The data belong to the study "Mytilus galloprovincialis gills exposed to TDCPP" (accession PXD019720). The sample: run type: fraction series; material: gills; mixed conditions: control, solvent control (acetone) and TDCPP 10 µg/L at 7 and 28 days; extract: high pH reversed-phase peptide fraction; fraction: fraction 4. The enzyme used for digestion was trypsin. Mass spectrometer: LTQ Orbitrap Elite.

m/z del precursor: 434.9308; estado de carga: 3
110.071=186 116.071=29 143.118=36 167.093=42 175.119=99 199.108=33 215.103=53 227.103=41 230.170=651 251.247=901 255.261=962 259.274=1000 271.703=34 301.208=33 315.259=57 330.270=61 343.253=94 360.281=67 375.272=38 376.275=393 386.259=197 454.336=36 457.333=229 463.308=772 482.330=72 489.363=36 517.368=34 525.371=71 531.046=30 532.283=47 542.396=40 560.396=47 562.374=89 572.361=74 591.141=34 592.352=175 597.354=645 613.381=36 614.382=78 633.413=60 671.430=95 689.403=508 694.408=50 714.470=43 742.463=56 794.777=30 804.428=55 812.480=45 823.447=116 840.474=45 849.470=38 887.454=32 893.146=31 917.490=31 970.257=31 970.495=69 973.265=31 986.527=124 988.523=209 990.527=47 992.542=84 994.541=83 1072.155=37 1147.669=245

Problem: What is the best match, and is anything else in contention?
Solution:
1. [+229.1629]-LRDPESK[+229.1629]: 0.99

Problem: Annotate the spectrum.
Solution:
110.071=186 [unassigned] 116.071=29 [unassigned] 143.118=36 [unassigned] 167.093=42 [unassigned] 175.119=99 [unassigned] 199.108=33 [unassigned] 215.103=53 [unassigned] 227.103=41 [unassigned] 230.170=651 [cleaved tag] 251.247=901 [unassigned] 255.261=962 [unassigned] 259.274=1000 [unassigned] 271.703=34 [unassigned] 301.208=33 [unassigned] 315.259=57 [a1] 330.270=61 [unassigned] 343.253=94 [b1] 360.281=67 [unassigned] 375.272=38 [unassigned] 376.275=393 [y1] 386.259=197 [unassigned] 454.336=36 [unassigned] 457.333=229 [unassigned] 463.308=772 [y2] 482.330=72 [b2-NH3] 489.363=36 [unassigned] 517.368=34 [unassigned] 525.371=71 [unassigned] 531.046=30 [unassigned] 532.283=47 [unassigned] 542.396=40 [unassigned] 560.396=47 [unassigned] 562.374=89 [unassigned] 572.361=74 [unassigned] 591.141=34 [unassigned] 592.352=175 [y3] 597.354=645 [b3-NH3] 613.381=36 [unassigned] 614.382=78 [b3] 633.413=60 [unassigned] 671.430=95 [unassigned] 689.403=508 [y4] 694.408=50 [b4-NH3] 714.470=43 [unassigned] 742.463=56 [unassigned] 794.777=30 [unassigned] 804.428=55 [y5] 812.480=45 [a5] 823.447=116 [b5-NH3] 840.474=45 [b5] 849.470=38 [unassigned] 887.454=32 [unassigned] 893.146=31 [unassigned] 917.490=31 [unassigned] 970.257=31 [unassigned] 970.495=69 [unassigned] 973.265=31 [unassigned] 986.527=124 [unassigned] 988.523=209 [unassigned] 990.527=47 [unassigned] 992.542=84 [unassigned] 994.541=83 [unassigned] 1072.155=37 [unassigned] 1147.669=245 [unassigned]

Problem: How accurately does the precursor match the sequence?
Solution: The deviation from the calculated m/z of 434.9309 is -0.2 ppm.

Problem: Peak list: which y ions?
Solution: y1, y2, y3, y4 and y5.

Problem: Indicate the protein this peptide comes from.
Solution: Fibroblast growth factor receptor 3 (MGAL_10B028953, A0A8B6FU67), residues 761 to 767; the same sequence is also encoded elsewhere (other genes: 1).

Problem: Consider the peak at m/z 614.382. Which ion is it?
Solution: The peak at m/z 614.382 belongs to b3, i.e. the first 3 residues (LRD), charge 1+.